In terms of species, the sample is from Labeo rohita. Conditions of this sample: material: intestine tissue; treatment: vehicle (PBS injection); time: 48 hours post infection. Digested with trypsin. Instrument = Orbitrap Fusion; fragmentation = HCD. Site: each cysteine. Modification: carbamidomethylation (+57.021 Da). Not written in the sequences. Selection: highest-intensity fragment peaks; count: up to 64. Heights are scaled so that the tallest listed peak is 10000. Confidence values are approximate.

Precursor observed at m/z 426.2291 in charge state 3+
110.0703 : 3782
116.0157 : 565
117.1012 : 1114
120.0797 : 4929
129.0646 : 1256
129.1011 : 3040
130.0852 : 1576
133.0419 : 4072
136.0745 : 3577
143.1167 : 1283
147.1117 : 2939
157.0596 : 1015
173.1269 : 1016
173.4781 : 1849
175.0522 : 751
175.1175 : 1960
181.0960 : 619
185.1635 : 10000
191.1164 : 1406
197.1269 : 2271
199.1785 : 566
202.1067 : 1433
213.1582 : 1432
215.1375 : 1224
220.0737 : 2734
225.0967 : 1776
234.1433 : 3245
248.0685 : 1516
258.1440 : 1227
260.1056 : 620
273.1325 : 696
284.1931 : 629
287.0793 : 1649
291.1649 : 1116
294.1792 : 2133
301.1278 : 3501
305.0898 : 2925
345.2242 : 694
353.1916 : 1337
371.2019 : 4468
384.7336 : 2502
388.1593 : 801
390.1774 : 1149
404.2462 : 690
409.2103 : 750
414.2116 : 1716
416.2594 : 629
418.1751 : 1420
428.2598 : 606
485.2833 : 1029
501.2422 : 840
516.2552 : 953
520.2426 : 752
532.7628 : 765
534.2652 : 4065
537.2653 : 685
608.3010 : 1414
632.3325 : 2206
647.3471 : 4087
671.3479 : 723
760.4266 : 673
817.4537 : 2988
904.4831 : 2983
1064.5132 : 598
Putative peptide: LVCSGLLYHSK
Est. probability: 0.99
Mods: only the fixed ones
Chemical formula: C57H93N15O16S
Mass error: +0.7 ppm
Intensity explained: 66%
Bond coverage: 9 of 10
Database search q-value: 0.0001
Stretches of unproven order: L1-V2
Peak identities: 110.0703 = H immonium | 129.1011 = y1-H2O | 130.0852 = y1-NH3 | 133.0419 = C(cam) immonium | 136.0745 = Y immonium | 147.1117 = y1 | 185.1635 = a2 | 213.1582 = b2 | 220.0737 = int. CS-CO | 225.0967 = int. HS | 234.1433 = y2 | 248.0685 = int. CS | 258.1440 = int. SGL | 260.1056 = int. VC | 273.1325 = int. YH-CO | 284.1931 = int. GLL | 287.0793 = int. CSG-H2O | 301.1278 = int. YH | 305.0898 = int. CSG | 353.1916 = y3-H2O | 371.2019 = y3 | 388.1593 = int. YHS | 414.2116 = int. LYH | 418.1751 = int. CSGL | 501.2422 = int. LYHS | 516.2552 = y4-H2O | 532.7628 = y9++ | 534.2652 = y4 | 647.3471 = y5 | 760.4266 = y6 | 817.4537 = y7 | 904.4831 = y8 | 1064.5132 = y9